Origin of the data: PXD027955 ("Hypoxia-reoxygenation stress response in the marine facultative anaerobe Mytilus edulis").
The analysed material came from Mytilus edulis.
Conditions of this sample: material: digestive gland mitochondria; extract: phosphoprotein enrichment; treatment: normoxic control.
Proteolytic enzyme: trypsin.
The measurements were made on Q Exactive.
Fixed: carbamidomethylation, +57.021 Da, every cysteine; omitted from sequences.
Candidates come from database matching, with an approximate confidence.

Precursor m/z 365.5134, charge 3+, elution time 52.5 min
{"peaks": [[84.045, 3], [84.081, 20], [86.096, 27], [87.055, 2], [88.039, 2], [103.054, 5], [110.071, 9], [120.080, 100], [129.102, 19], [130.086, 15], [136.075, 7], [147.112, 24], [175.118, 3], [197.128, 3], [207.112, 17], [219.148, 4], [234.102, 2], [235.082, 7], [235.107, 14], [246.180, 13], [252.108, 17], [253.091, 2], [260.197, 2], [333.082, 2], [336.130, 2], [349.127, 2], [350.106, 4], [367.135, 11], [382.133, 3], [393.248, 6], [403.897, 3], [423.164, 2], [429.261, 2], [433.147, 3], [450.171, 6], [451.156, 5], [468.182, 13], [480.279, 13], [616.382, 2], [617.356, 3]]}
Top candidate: NHDTFSFVK
How sure: 99%
Modifications: none
Calculated mass: 1093.5193 Da
Explained intensity: 82%
Cleavages seen: 7 of 8
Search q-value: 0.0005
Precursor neutral mass: 1093.518 Da
Residues whose order the peaks leave open: N1-H2
Peak annotations:
mz,ion
147.112,y1
246.180,y2
393.248,y3
197.128,y3 2+
480.279,y4
252.108,b2
367.135,b3
468.182,b4
129.102,y1-H2O
130.086,y1-NH3
235.082,b2-NH3
349.127,b3-H2O
350.106,b3-NH3
450.171,b4-H2O
451.156,b4-NH3
87.055,a1
207.112,int. FS-CO
235.107,int. FS
253.091,int. HD
84.081,immonium K-NH3
88.039,immonium D
110.071,immonium H
120.080,immonium F